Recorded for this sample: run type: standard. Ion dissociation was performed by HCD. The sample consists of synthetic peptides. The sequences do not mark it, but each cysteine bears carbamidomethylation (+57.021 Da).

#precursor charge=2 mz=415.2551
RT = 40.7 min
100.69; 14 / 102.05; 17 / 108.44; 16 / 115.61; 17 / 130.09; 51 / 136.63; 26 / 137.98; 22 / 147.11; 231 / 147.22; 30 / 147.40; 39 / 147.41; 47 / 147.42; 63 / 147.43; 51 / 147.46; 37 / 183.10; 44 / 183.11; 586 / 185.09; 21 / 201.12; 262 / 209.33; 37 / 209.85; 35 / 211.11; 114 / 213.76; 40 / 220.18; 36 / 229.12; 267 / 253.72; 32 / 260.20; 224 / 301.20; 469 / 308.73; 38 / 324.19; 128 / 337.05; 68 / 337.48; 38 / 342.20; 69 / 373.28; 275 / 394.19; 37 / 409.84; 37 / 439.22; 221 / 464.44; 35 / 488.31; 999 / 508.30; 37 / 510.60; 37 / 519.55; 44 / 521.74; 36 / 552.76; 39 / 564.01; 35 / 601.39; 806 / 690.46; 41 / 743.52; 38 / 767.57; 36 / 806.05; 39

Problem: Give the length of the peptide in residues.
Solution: Number of residues: 7.

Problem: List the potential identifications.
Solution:
#1 EVIDLLK | 98%

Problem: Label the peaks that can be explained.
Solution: y1 (147.11), y2 (260.20), y3 (373.28), y4 (488.31), y5 (601.39), y5++ (301.20), b2 (229.12), b3 (342.20), y1-NH3 (130.09), b2-H2O (211.11), b3-H2O (324.19), b4-H2O (439.22), a1 (102.05), a2 (201.12)

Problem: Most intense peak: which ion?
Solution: The identity of the m/z 488.31 peak is y4: the last 4 residues (DLLK), charge 1+.